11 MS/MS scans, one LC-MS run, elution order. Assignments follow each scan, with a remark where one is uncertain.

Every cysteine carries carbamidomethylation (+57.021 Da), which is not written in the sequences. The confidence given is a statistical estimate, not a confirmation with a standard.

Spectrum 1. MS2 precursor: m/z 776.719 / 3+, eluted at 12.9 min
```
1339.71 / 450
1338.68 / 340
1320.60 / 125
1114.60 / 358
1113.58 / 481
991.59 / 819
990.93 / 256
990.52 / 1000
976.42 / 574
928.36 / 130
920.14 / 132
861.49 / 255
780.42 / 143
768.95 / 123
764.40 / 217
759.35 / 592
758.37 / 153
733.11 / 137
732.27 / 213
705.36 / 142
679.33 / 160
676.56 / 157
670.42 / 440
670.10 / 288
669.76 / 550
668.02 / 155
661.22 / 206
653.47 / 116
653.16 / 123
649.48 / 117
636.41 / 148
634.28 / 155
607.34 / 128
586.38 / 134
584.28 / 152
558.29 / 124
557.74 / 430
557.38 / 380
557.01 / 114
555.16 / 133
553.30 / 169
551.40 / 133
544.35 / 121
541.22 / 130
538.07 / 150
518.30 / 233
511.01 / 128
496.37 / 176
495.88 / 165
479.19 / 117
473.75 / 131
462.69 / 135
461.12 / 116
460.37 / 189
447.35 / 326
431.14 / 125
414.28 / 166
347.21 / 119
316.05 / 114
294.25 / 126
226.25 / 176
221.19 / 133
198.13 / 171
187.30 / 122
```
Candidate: WSTTAGFLKQNTAGSPKTCDR isolated at M+2 (0.30); or something unlisted (0.70)
Fragment ions: 347.21 (a3) | 496.37 (y9^2) | 551.40 (y4) | 661.22 (y5-H2O) | 668.02 (y12^2) | 679.33 (y5) | 732.27 (b14^2 or y13^2) | 758.37 (y6-H2O) | 759.35 (y6-NH3) | 976.42 (y18^2)

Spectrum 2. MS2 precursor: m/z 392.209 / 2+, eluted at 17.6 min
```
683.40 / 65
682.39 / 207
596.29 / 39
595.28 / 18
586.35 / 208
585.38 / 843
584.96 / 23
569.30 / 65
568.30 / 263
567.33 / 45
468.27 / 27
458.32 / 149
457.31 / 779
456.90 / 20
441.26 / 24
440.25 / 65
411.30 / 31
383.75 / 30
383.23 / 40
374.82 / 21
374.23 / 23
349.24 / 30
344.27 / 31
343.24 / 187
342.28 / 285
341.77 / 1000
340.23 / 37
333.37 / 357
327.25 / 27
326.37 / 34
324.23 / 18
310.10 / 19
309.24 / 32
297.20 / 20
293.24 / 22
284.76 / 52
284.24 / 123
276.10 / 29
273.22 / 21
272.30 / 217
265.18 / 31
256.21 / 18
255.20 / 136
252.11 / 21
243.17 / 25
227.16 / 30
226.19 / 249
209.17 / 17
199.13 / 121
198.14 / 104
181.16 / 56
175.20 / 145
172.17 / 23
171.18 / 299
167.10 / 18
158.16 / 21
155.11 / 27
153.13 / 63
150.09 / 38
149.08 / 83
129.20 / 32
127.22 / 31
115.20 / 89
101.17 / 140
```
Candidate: TPQNAPR (0.99)
Fragment ions: 158.16 (y1-NH3) | 171.18 (a2) | 175.20 (y1) | 181.16 (b2-H2O) | 199.13 (b2) | 255.20 (y2-NH3) | 272.30 (y2) | 293.24 (y5^2) | 309.24 (b3-H2O) | 327.25 (b3) | 341.77 (y6^2) | 343.24 (y3) | 440.25 (y4-NH3) | 441.26 (b4) | 457.31 (y4) | 458.32 (y4 13C) | 567.33 (y5-H2O) | 568.30 (y5-NH3) | 569.30 (y5-NH3 13C) | 585.38 (y5) | 586.35 (y5 13C) | 682.39 (y6) | 683.40 (y6 13C)

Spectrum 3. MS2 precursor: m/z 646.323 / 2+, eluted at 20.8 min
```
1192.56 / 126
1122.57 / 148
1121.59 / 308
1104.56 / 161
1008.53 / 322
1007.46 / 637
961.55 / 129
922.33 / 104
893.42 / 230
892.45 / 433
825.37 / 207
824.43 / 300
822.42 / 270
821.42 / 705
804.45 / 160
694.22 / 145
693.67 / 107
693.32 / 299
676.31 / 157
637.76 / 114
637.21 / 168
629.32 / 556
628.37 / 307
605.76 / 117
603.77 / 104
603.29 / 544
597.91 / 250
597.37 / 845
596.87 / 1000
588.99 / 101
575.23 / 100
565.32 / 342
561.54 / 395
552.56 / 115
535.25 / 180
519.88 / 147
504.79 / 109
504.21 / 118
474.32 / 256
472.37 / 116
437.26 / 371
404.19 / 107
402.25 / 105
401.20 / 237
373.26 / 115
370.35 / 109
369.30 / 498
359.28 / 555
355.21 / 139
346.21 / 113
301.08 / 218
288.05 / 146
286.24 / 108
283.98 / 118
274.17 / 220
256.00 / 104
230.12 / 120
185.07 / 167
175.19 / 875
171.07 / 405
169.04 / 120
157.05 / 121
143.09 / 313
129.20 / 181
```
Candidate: VANN(+0.98)AQQQYVR (0.90); or VAN(+0.98)NAQQQYVR (0.05)
Fragment ions under the best match: 143.09 (a2) | 157.05 (y1-H2O) | 171.07 (b2) | 175.19 (y1) | 274.17 (y2) | 437.26 (y3) | 504.21 (y8^2) | 561.54 (y9^2) | 565.32 (y4) | 596.87 (y10^2) | 637.21 (p-H2O^2) | 676.31 (y5-NH3) | 693.32 (y5) | 821.42 (y6) | 822.42 (y6 13C) | 892.45 (y7) | 893.42 (y7 13C) | 1007.46 (y8) | 1008.53 (y8 13C) | 1121.59 (y9) | 1122.57 (y9 13C) | 1192.56 (y10)

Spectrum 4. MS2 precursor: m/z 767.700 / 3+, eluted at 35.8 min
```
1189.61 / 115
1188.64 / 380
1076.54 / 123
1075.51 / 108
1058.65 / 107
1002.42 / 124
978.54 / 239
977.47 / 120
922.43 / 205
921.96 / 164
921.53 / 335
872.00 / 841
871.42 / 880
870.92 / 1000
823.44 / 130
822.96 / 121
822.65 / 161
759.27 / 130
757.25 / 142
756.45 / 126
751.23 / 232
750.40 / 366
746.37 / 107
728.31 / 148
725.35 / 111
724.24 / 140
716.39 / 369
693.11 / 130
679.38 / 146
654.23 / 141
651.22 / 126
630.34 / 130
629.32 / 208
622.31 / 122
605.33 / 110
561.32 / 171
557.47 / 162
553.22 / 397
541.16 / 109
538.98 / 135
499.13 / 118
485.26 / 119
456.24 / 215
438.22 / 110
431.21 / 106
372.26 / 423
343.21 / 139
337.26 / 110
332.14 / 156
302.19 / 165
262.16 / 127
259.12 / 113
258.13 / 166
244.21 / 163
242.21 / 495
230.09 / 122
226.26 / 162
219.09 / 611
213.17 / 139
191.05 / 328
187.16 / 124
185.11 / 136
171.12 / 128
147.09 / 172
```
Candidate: SMLQTPPDQN(+0.98)LSGSKSPCPQK (0.55); or SMLQTPPDQ(+0.98)NLSGSKSPCPQK (0.10); or something unlisted (0.35)
Fragment ions under the best match: 147.09 (y1) | 191.05 (a2) | 219.09 (b2) | 258.13 (y2-NH3) | 332.14 (b3) | 372.26 (y3) | 557.47 (b10^2) | 561.32 (b5) | 629.32 (y5) | 716.39 (y6) | 822.65 (y15^2) | 870.92 (y16^2) | 921.53 (y17^2) | 1075.51 (y10) | 1188.64 (y11) | 1189.61 (y11 13C)

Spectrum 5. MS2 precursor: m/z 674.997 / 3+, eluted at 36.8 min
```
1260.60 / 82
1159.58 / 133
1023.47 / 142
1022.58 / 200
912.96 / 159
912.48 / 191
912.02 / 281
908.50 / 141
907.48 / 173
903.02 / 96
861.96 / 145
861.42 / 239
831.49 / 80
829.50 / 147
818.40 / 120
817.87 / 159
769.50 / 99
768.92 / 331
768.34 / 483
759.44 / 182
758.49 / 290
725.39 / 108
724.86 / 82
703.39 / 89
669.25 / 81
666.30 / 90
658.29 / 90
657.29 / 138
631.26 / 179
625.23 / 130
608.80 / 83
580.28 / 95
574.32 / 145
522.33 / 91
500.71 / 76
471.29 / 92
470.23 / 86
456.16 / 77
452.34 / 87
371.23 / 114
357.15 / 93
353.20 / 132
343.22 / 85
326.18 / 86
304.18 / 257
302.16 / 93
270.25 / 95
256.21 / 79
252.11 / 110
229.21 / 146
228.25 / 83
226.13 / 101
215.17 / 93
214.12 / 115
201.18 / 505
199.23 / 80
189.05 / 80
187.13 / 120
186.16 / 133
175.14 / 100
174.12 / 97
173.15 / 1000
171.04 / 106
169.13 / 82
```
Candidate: SLTSVSTSTHN(+0.98)GFEGTIQR (0.95)
Fragment ions: 173.15 (a2) | 175.14 (y1) | 201.18 (b2) | 302.16 (b3) | 371.23 (b4-H2O) | 574.32 (y5) | 580.28 (y10^2) | 669.25 (p-H2O^3) | 703.39 (y6) | 724.86 (y13^2) | 768.34 (y14^2) | 817.87 (y15^2) | 907.48 (y8) | 912.02 (y17^2) | 1022.58 (y9) | 1023.47 (y9 13C) | 1159.58 (y10) | 1260.60 (y11)

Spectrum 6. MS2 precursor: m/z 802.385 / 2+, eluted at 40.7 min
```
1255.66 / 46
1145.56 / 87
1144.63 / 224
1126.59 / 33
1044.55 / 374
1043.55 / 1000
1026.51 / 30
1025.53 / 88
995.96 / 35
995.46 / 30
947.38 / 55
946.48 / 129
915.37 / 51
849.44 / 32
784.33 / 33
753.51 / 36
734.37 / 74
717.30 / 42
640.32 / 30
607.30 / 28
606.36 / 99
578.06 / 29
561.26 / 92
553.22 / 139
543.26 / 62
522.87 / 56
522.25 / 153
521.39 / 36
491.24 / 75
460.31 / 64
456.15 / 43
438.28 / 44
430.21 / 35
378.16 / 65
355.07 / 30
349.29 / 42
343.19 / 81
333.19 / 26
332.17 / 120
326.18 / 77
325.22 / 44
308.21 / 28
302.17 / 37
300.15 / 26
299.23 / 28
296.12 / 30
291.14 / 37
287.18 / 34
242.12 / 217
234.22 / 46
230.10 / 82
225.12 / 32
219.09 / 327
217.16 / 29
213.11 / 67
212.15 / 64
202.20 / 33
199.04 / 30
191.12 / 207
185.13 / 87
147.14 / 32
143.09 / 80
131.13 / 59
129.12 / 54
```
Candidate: SMLQTPPDQN(+0.98)LSGSK (0.98)
Fragment ions: 129.12 (y1-H2O) | 147.14 (y1) | 191.12 (a2) | 217.16 (y2-NH3) | 219.09 (b2) | 234.22 (y2) | 291.14 (y3) | 332.17 (b3) | 378.16 (y4) | 460.31 (b4) | 491.24 (y5) | 522.25 (y10^2) | 543.26 (b5-H2O) | 561.26 (b5) | 606.36 (y6) | 607.30 (y6 13C) | 640.32 (b6-H2O) | 717.30 (y7-NH3) | 734.37 (y7) | 849.44 (y8) | 946.48 (y9) | 947.38 (y9 13C) | 1025.53 (y10-H2O) | 1043.55 (y10) | 1044.55 (y10 13C) | 1126.59 (y11-H2O) | 1144.63 (y11) | 1145.56 (y11 13C) | 1255.66 (y12-NH3)

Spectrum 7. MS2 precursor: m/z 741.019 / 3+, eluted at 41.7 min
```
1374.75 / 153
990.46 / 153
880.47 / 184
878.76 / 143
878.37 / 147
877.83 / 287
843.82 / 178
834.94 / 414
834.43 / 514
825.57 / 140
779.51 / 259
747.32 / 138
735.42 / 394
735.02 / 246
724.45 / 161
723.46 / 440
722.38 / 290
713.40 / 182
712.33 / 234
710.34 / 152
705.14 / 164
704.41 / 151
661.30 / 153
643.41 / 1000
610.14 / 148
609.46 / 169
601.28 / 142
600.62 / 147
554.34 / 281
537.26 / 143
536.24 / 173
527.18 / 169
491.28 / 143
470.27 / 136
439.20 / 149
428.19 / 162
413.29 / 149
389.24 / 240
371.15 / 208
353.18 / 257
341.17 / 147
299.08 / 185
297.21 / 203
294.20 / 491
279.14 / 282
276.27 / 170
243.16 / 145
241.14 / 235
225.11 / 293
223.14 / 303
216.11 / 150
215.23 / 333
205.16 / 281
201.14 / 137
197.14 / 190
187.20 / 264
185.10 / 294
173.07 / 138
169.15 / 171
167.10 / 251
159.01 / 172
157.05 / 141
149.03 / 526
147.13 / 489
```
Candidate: ELSHSPPREN(+0.98)SFESSLEFK (0.80); or something unlisted (0.20)
Fragment ions: 147.13 (y1) | 215.23 (a2) | 243.16 (b2) | 276.27 (y2-H2O) | 294.20 (y2) | 439.20 (a4) | 536.24 (y4) | 554.34 (b5) | 600.62 (b16^3) | 609.46 (b11-H2O^2) | 643.41 (b17^3) | 710.34 (y6) | 735.42 (p-H2O^3) | 747.32 (b13-H2O^2) | 825.57 (y14-H2O^2) | 834.43 (y14^2) | 843.82 (b15^2) | 877.83 (y15^2) | 990.46 (y17^2)

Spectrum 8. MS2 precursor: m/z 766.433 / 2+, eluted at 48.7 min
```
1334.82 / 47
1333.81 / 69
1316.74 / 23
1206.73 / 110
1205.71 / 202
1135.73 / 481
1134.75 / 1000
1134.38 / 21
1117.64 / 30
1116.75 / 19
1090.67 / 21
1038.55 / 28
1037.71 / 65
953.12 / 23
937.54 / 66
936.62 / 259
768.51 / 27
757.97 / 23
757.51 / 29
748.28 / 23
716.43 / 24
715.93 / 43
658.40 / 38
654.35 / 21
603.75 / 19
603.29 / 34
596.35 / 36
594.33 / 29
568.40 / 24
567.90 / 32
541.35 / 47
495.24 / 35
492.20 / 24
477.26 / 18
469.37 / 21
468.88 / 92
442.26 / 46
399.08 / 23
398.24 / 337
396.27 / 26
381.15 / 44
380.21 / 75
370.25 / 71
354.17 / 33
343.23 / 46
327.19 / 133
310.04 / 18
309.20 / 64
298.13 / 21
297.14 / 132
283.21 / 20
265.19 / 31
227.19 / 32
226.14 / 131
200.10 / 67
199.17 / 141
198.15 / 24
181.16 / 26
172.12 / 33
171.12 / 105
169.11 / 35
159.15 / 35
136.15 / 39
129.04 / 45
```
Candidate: TPQAPTPANLVVGPR(+14.02) (0.85); or something unlisted (0.15)
Fragment ions: 171.12 (a2 or y1-H2O) | 181.16 (b2-H2O) | 199.17 (b2) | 309.20 (b3-H2O) | 327.19 (b3) | 343.23 (y3) | 370.25 (a4) | 380.21 (b4-H2O) | 398.24 (b4) | 399.08 (b4 13C) | 442.26 (y4) | 468.88 (y9^2) | 477.26 (b5-H2O) | 495.24 (b5) | 541.35 (y5) | 567.90 (y11^2) | 596.35 (b6) | 654.35 (y6) | 715.93 (y14^2) | 757.51 (p-H2O^2) | 768.51 (y7) | 936.62 (y9) | 937.54 (y9 13C) | 1037.71 (y10) | 1038.55 (y10 13C) | 1090.67 (b11) | 1116.75 (y11-H2O) | 1117.64 (y11-NH3) | 1134.75 (y11) | 1135.73 (y11 13C) | 1205.71 (y12) | 1206.73 (y12 13C) | 1316.74 (y13-NH3) | 1333.81 (y13) | 1334.82 (y13 13C)

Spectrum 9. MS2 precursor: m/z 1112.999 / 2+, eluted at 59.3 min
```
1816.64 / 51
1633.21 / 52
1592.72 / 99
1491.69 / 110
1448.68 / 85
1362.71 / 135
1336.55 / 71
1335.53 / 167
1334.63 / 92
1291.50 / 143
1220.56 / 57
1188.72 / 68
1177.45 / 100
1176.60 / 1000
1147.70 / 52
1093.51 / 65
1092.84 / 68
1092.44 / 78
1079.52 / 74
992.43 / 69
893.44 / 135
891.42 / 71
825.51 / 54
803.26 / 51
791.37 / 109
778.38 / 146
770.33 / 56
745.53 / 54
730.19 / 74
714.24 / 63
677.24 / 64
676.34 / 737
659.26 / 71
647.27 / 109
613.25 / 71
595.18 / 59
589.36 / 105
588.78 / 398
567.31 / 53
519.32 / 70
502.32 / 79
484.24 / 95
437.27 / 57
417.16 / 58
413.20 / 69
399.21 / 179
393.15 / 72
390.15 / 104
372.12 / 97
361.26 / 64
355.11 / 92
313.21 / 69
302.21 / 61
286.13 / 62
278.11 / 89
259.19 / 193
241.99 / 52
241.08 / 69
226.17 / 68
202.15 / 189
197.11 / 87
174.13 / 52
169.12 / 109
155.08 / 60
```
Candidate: EELN(+0.98)GSFLNQTEADPSVDMK (0.95)
Fragment ions: 241.08 (b2-H2O) | 259.19 (b2) | 278.11 (y2) | 372.12 (b3) | 393.15 (y3) | 613.25 (b6-H2O) | 676.34 (y6) | 677.24 (y6 13C) | 778.38 (b7) | 791.37 (y7) | 891.42 (b8) | 1092.44 (y10) | 1220.56 (y11) | 1334.63 (y12) | 1335.53 (a12)

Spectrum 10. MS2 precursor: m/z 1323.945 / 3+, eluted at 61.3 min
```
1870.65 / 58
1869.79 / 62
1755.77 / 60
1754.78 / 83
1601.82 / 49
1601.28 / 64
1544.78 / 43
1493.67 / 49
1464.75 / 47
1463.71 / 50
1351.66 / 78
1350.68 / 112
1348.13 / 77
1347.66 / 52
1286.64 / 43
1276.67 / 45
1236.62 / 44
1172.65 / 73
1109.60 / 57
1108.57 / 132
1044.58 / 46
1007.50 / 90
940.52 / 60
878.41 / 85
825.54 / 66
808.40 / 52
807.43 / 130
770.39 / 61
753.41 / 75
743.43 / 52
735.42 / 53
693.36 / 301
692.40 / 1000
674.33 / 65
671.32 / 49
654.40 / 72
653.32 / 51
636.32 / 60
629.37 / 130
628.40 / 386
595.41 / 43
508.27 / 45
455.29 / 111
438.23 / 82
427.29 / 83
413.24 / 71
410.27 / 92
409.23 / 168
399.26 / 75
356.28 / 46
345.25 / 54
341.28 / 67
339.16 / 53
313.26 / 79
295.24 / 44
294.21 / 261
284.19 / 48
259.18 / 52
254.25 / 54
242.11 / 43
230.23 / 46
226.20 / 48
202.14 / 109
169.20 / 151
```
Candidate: NSGPVSEVNTGFSPEVKEELN(+0.98)GSFLNQTEADPSVDM(+15.99)K (0.90); or NSGPVSEVNTGFSPEVKEELNGSFLN(+0.98)QTEADPSVDM(+15.99)K (0.05)
Fragment ions under the best match: 202.14 (b2) | 242.11 (b3-NH3) | 259.18 (b3) | 294.21 (y2) | 339.16 (b4-NH3) | 356.28 (b4) | 409.23 (y3) | 427.29 (a5) | 438.23 (b5-NH3) | 455.29 (b5) | 508.27 (y4) | 595.41 (y5) | 653.32 (b7-H2O) | 654.40 (b7-NH3) | 671.32 (b7) | 674.33 (y6-H2O) | 692.40 (y6) | 693.36 (y6 13C) | 753.41 (b8-NH3) | 770.39 (b8) | 807.43 (y7) | 808.40 (y7 13C) | 878.41 (y8) | 1007.50 (y9) | 1108.57 (y10) | 1109.60 (y10 13C) | 1236.62 (y11) | 1276.67 (b13) | 1347.66 (y24^2) | 1350.68 (y12) | 1351.66 (y12 13C) | 1463.71 (y13) | 1601.82 (b16) | 1754.78 (y16) | 1755.77 (y16 13C) | 1869.79 (y17) | 1870.65 (y17 13C)

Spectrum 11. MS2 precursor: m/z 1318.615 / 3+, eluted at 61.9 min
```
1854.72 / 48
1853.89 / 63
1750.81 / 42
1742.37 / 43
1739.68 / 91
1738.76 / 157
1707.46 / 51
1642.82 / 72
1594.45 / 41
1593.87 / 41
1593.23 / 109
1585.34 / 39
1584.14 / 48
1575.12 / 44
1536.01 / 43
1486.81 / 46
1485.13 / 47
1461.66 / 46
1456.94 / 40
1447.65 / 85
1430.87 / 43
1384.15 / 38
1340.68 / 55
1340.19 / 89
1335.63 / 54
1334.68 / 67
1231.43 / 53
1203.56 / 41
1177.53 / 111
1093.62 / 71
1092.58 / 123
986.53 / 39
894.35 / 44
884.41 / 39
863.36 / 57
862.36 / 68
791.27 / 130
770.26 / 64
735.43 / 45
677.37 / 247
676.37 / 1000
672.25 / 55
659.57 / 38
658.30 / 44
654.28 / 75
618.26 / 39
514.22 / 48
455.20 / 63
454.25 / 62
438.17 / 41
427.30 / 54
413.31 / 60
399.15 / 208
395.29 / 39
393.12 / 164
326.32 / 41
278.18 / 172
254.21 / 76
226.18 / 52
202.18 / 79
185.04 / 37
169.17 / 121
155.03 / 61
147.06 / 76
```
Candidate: NSGPVSEVNTGFSPEVKEELN(+0.98)GSFLNQTEADPSVDMK (0.98)
Fragment ions: 147.06 (y1) | 185.04 (b2-NH3) | 202.18 (b2) | 278.18 (y2) | 393.12 (y3) | 438.17 (b5-NH3) | 455.20 (b5) | 514.22 (a6) | 654.28 (b7-NH3) | 658.30 (y6-H2O) | 676.37 (y6) | 677.37 (y6 13C) | 770.26 (b8) | 791.27 (y7) | 862.36 (y8) | 884.41 (b9) | 1092.58 (y10) | 1093.62 (y10 13C) | 1177.53 (y21^2) | 1203.56 (y11-NH3) | 1334.68 (y12) | 1335.63 (y12 13C) | 1447.65 (y13) | 1456.94 (y26^2) | 1485.13 (y27^2) | 1536.01 (y28^2) | 1593.23 (y29^2) | 1738.76 (y16) | 1739.68 (y16 13C) | 1853.89 (y17) | 1854.72 (y17 13C)

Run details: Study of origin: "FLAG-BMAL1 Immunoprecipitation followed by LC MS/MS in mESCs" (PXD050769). The sample originates from Mus musculus. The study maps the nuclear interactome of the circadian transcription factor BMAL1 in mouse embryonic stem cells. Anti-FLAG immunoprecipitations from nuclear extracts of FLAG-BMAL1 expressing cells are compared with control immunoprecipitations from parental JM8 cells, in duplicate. Nuclear extracts; anti-FLAG IP on Protein G magnetic beads; on-bead reduction, alkylation, trypsin digestion; C18 desalting. nanoLC (50 cm C18, 60 min gradient) on Orbitrap Fusion Lumos, positive DDA, HCD with ion-trap MS2. Experimental condition: strain: embryonic stem cells; material: nuclear extract; genotype: FLAG-BMAL1 expressing; treatment: anti-FLAG immunoprecipitation; extract: anti-FLAG pull-down, on-bead tryptic digest. The proteins were cleaved with trypsin. The peptide ions were fragmented by HCD. Fragment tolerance: 0.5 m/z.